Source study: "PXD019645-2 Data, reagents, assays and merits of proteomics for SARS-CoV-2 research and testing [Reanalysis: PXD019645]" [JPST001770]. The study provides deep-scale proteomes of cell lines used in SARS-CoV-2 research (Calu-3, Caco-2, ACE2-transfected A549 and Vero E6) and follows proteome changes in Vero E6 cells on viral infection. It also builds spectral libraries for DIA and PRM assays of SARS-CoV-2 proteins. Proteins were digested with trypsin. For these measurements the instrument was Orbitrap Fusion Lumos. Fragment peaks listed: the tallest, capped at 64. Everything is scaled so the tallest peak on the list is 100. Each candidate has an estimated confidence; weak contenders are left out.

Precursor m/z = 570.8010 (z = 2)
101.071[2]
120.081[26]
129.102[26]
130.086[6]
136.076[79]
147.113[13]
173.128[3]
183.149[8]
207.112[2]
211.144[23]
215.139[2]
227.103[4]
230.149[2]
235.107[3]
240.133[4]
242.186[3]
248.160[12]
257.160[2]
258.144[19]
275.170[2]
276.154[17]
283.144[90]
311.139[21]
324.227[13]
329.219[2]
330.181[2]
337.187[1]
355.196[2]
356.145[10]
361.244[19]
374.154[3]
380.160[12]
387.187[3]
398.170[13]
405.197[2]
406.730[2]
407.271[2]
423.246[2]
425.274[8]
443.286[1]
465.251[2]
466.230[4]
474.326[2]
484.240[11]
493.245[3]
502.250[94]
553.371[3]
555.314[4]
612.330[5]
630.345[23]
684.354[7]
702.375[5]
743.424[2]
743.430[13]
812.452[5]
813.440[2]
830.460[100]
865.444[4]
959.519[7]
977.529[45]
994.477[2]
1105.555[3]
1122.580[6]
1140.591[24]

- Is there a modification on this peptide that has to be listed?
  No, there is none to report.

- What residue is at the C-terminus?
  That is lysine (K).

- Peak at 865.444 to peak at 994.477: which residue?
  The gap amounts to 129.033; the matching residue is glutamate (E) at residue mass 129.043.

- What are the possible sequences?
  YFSLKPEEK (prob. 0.99)

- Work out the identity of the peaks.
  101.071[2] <?>
120.081[26] <imm. F>
129.102[26] <y1-H2O>
130.086[6] <y1-NH3>
136.076[79] <imm. Y>
147.113[13] <y1>
173.128[3] <?>
183.149[8] <?>
207.112[2] <internal-FS-CO>
211.144[23] <?>
215.139[2] <?>
227.103[4] <internal-PE>
230.149[2] <?>
235.107[3] <internal-FS>
240.133[4] <?>
242.186[3] <internal-LK>
248.160[12] <?>
257.160[2] <?>
258.144[19] <y2-H2O>
275.170[2] <?>
276.154[17] <y2>
283.144[90] <a2>
311.139[21] <b2>
324.227[13] <?>
329.219[2] <internal-SLK>
330.181[2] <?>
337.187[1] <internal-KPE-H2O>
355.196[2] <internal-KPE>
356.145[10] <internal-PEE>
361.244[19] <?>
374.154[3] <?>
380.160[12] <b3-H2O>
387.187[3] <y3-H2O>
398.170[13] <b3>
405.197[2] <y3>
406.730[2] <y7-H2O 2+>
407.271[2] <?>
423.246[2] <?>
425.274[8] <?>
443.286[1] <?>
465.251[2] <?>
466.230[4] <?>
474.326[2] <?>
484.240[11] <y4-H2O>
493.245[3] <b4-H2O>
502.250[94] <y4>
553.371[3] <?>
555.314[4] <?>
612.330[5] <y5-H2O>
630.345[23] <y5>
684.354[7] <?>
702.375[5] <?>
743.424[2] <?>
743.430[13] <y6>
812.452[5] <y7-H2O>
813.440[2] <y7-NH3>
830.460[100] <y7>
865.444[4] <b7>
959.519[7] <y8-H2O>
977.529[45] <y8>
994.477[2] <b8>
1105.555[3] <?>
1122.580[6] <?>
1140.591[24] <prec>

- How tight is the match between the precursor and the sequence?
  The expected m/z is 570.8004, making the error +1.0 ppm.